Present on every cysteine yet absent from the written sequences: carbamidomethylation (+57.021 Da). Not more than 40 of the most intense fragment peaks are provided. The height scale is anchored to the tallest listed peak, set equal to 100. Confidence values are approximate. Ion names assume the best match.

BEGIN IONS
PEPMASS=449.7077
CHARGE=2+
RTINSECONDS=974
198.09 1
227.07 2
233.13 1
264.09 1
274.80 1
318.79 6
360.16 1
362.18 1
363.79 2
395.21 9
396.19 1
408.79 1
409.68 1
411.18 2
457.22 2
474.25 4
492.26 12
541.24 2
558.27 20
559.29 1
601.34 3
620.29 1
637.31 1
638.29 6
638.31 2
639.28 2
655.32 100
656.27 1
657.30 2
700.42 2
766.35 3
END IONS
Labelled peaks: {"b2-NH3": 227.07, "y3": 395.21, "internal-PYGR": 474.25, "y4-NH3": 541.24, "y4": 558.27, "y5-NH3": 638.29, "y5": 655.32, "y6-NH3": 766.35}
Candidate: DQPYGRY
Estimated probability: 99%
Chemical formula: C40H55N11O13
Theoretical neutral mass: 897.3981 Da
Share of listed intensity explained: 74%
From protein: KH domain-containing, RNA-binding, signal transduction-associated protein 3 (Khdrbs3, Q9R226)
Residues: 340-346
Measured neutral mass: 897.401 Da
Residues whose order the peaks leave open: D1-Q2, G5-Y7

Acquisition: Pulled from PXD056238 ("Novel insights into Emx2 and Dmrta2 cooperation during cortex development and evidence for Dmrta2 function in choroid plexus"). The sample was obtained from Mus musculus. Peptides were produced with trypsin as the protease. Spectra were acquired on timsTOF Pro.